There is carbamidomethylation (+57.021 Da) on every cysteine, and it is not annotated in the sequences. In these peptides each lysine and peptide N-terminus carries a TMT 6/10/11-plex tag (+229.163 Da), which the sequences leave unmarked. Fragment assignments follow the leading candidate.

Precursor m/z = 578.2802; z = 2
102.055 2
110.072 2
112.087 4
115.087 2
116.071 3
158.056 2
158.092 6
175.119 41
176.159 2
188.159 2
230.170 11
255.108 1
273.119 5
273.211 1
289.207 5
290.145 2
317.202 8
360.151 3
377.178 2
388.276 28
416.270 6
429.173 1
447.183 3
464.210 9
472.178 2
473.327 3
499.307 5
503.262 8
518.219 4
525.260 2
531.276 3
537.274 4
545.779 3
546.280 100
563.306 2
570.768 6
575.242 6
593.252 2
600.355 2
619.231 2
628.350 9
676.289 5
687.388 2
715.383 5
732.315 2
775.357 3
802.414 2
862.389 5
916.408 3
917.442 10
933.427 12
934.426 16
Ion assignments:
102.055: immonium E
112.087: immonium R-NH3
158.092: y1-NH3+
175.119: y1+
230.170: intact tag
273.119: y2-NH3+
289.207: a1+
290.145: y2+
317.202: b1+
360.151: y3-NH3+
377.178: y3+
388.276: a2+
416.270: b2+
447.183: y4-NH3+
464.210: y4+
499.307: b3-CH4SO+
546.280: p-CH4SO++
563.306: b3+
575.242: y5-H2O+
593.252: y5+
628.350: b4-CH4SO+
676.289: y6-CH4SO+
715.383: b5-CH4SO+
775.357: y7-CH4SO+
802.414: b6-CH4SO+
917.442: b7-CH4SO+
Best candidate: SVM[Oxidation]ESSDR, confident
Modifications: oxidation on M3 | Matched intensity: 74% | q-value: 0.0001

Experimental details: This sample is of Homo sapiens origin. Experimental condition: strain: A549; material: cells; time: 3 days after transfection; medium: DMEM with 10% fetal calf serum; mixed conditions: siControl and siKMT9alpha knock-down, 4 replicates each. Proteolysis: trypsin. Which instrument and fragmentation? Q Exactive and HCD.